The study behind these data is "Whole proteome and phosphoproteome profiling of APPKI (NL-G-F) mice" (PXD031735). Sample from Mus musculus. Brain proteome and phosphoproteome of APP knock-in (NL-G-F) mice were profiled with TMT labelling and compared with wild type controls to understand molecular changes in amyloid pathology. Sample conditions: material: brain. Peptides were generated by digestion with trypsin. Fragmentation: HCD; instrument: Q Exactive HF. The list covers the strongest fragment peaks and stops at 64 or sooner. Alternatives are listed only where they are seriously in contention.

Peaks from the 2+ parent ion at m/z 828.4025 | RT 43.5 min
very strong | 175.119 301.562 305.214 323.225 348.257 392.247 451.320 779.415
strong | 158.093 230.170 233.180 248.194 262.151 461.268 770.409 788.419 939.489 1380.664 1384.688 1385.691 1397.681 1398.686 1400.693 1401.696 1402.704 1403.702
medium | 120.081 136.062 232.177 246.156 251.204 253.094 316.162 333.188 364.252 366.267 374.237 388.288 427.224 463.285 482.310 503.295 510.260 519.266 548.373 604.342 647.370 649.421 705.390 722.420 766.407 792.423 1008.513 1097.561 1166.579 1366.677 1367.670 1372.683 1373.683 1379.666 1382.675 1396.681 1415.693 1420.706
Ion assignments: y1 = 175.119, y2 = 246.156, y3 = 333.188, y5 = 503.295, y6 = 604.342, y7 = 705.390, y8 = 792.423, y9 = 939.489, y11 = 1097.561, b1 = 392.247, y1-NH3 = 158.093, y3-NH3 = 316.162, y10-H2O = 1008.513, y12-H3PO4 = 1166.579, b2-H3PO4 = 461.268, b5-H3PO4 = 766.407, a1 = 364.252, prec-H3PO4^2+ = 779.415, Imm-F = 120.081, cleaved tag = 305.214
Putative IDs:
- [TMTpro]-SS[Phospho]ASFSTTAVSAR (55%)
- [TMTpro]-SSAS[Phospho]FSTTAVSAR (40%)
From protein: Syntaxin-binding protein 1 (Stxbp1, O08599)
Residues: 506-518
Organism: Mus musculus
Precursor neutral mass: 1654.790 Da